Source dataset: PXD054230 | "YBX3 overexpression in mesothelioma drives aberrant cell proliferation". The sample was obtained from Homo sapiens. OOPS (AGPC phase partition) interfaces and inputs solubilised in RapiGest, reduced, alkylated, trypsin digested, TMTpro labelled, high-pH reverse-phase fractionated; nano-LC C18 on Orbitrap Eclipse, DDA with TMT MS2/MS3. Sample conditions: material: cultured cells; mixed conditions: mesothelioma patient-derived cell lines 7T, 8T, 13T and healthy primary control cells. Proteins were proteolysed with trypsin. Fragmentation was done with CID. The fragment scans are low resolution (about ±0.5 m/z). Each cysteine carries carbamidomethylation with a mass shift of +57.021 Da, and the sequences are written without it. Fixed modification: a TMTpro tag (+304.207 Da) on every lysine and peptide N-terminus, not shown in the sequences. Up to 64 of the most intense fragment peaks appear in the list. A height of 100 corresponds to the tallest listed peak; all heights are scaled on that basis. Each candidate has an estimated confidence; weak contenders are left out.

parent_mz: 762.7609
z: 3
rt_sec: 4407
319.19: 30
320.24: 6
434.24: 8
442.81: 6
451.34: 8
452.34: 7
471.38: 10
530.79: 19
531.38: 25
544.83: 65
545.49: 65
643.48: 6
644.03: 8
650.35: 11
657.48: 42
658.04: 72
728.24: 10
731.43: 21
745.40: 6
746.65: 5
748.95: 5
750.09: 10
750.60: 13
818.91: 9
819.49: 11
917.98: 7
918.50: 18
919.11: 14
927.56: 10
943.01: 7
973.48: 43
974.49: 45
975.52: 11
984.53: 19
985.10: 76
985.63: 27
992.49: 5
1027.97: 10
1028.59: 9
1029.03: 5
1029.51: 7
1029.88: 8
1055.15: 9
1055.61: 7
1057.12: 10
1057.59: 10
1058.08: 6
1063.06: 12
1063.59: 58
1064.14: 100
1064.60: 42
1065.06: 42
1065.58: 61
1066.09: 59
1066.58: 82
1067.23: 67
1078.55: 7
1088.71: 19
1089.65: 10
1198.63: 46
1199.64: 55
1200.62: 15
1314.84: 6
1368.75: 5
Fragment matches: y3 +GSR (319.19) | y4 +D (434.24) | y6 +SE (650.35) | y9 +PIL (973.48) | y11 +PQ (1198.63) | b2++ +FK (442.81) | b3++ +G (471.38) | b4 +F (1088.71) | b4++ (544.83) | b6++ +PQ (657.48) | b9++ +PIL (819.49) | b12++ +SED (984.53) | y7-H2O (745.40) | b4 iso1 (1089.65)
Possible sequences:
#1 FKGFPQPILSEDGSR (0.99)
Molecular formula: C92[13C]14H166N22[15N]4O29; Error: -2.5 ppm; Explained intensity: 21%; Bonds covered: 7 of 14; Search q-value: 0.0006; Protein's organism: Homo sapiens; Observed mass: 2285.261 Da; Order not shown by the fragments: F1-K2, P5-Q6, P7-L9, S10-E11, G13-R15